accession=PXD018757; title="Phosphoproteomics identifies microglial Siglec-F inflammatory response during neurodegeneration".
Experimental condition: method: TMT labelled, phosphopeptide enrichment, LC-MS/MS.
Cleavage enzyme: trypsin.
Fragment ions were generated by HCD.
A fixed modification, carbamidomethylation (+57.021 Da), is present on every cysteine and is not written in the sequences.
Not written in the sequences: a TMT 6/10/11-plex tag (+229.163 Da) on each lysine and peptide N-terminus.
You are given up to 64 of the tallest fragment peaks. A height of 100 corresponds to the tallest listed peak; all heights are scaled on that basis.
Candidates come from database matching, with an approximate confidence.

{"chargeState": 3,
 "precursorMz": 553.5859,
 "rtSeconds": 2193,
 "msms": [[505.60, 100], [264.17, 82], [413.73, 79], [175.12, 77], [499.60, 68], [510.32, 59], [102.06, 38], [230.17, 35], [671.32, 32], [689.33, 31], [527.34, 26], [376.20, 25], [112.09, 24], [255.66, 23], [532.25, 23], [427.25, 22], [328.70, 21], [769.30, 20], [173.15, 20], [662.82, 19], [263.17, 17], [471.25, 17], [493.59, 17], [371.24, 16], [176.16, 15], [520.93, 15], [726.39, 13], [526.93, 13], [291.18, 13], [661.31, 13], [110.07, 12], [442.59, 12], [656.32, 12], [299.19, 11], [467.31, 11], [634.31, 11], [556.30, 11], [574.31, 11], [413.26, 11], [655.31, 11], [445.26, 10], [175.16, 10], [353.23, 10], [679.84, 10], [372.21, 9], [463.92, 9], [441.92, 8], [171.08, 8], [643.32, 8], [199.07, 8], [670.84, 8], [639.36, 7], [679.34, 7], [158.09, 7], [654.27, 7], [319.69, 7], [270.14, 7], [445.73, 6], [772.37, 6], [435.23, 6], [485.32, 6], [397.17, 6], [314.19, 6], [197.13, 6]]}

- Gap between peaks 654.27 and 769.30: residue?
  The residue matching the gap of 115.03 is aspartate (D), residue mass 115.03.

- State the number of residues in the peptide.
  11 residues in total.

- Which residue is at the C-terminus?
  The residue is arginine (R).

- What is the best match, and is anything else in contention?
  1) S(ph)QEDM(ox)SEPVRR 0.99

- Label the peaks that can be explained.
  175.12 [y1 +R]; 527.34 [y4 +PVR]; 264.17 [y4 2+]; 328.70 [y5 2+ +E]; 372.21 [y6 2+ +S]; 445.73 [y7 2+ +M(ox)]; 397.17 [b1 +S(ph)]; 654.27 [b3 +QE]; 769.30 [b4 +D]; 158.09 [y1-NH3]; 314.19 [y2-NH3]; 413.26 [y3-NH3]; 510.32 [y4-NH3]; 255.66 [y4-NH3 2+]; 639.36 [y5-NH3]; 319.69 [y5-H2O 2+]; 726.39 [y6-NH3]; 413.73 [y7-CH4SO 2+]; 427.25 [b2-H3PO4]; 556.30 [b3-H3PO4]; 671.32 [b4-H3PO4]; 520.93 [precursor-H3PO4 3+]; 532.25 [precursor-CH4SO 3+]; 353.23 [PVR internal]; 102.06 [E immonium]; 112.09 [R-NH3 immonium]; 230.17 [cleaved tag]

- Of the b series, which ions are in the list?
  b1, b3 and b4.

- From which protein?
  CLIP-associating protein 2 (Clasp2, Q8BRT1), residues 947 to 957.

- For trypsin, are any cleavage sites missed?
  1, located after R10.